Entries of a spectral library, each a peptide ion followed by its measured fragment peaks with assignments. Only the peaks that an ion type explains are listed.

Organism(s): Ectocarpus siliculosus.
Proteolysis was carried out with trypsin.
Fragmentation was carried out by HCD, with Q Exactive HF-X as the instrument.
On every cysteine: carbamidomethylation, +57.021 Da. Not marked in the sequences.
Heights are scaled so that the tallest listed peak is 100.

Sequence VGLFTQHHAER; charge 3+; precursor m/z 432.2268
(110.072,44) "immonium H"
(120.081,88) "immonium F"
(129.103,100) "a2"
(175.120,48) "y1"
(439.715,21) "y7²⁺"
(512.259,21) "y4"
(513.251,34) "y8²⁺"
(598.301,38) "y10²⁺"
(649.315,20) "y5"
Assignment confidence: 99%

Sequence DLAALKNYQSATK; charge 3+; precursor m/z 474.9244
(129.102,60) "y1-H2O"
(130.086,23) "y1-NH3"
(136.076,27) "immonium Y"
(147.113,17) "y1"
(201.123,100) "a2"
(229.118,25) "b2"
(248.160,9) "y2"
(406.228,7) "y4"
(470.251,11) "y8²⁺"
(526.790,8) "y9²⁺"
(562.312,7) "y10²⁺"
(597.828,21) "y11²⁺"
(811.397,16) "y7"
(939.487,7) "y8"
Assignment confidence: 99%

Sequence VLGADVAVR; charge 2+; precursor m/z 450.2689
(72.082,65) "immonium V"
(86.097,100) "immonium L/I"
(129.066,9) "internal GA"
(171.113,6) "internal LG"
(175.119,26) "y1"
(185.165,97) "a2"
(213.160,27) "b2"
(444.295,15) "y4"
(559.322,8) "y5"
(687.379,59) "y7"
Assignment confidence: 99%

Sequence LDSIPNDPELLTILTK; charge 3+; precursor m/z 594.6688
(129.102,69) "y1-H2O"
(130.086,37) "y1-NH3"
(147.113,44) "y1"
(201.124,22) "a2"
(229.118,38) "b2"
(248.160,32) "y2"
(298.140,42) "b3-H2O"
(316.150,48) "b3"
(327.130,100) "internal PND"
(340.185,21) "internal PEL"
(361.244,27) "y3"
(553.223,20) "internal PNDPE"
(575.375,33) "y5"
(688.457,47) "y6"
(801.540,35) "y7"
(930.582,22) "y8"
Assignment confidence: 99%

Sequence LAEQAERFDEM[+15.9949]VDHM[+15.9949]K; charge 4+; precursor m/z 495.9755
(147.113,72) "y1"
(157.134,100) "a2"
(185.129,50) "b2"
(294.147,39) "y2"
(431.207,39) "y3"
(546.230,37) "y4"
(645.296,60) "y5"
(738.331,80) "y12-CH4SO²⁺"
(770.337,63) "y12²⁺"
(802.360,48) "y13-CH4SO²⁺"
(834.361,31) "y13²⁺"
Assignment confidence: 99%

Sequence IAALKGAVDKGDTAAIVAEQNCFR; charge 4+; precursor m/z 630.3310
(175.119,29) "y1"
(185.129,27) "b2"
(201.087,16) "internal AE"
(256.166,41) "b3"
(322.188,19) "y2"
(341.253,15) "a4"
(369.251,14) "b4"
(482.218,25) "y3"
(596.260,67) "y4"
(656.372,22) "b14²⁺"
(682.882,21) "b15-H2O²⁺"
(691.887,89) "b15²⁺"
(707.294,26) "y5-NH3"
(724.318,76) "y5"
(724.468,21) "b8"
(748.429,47) "b16²⁺"
(836.336,14) "y6-NH3"
(853.362,71) "y6"
(907.376,18) "y7-NH3"
(924.399,100) "y7"
(1023.469,23) "y8"
Assignment confidence: 99%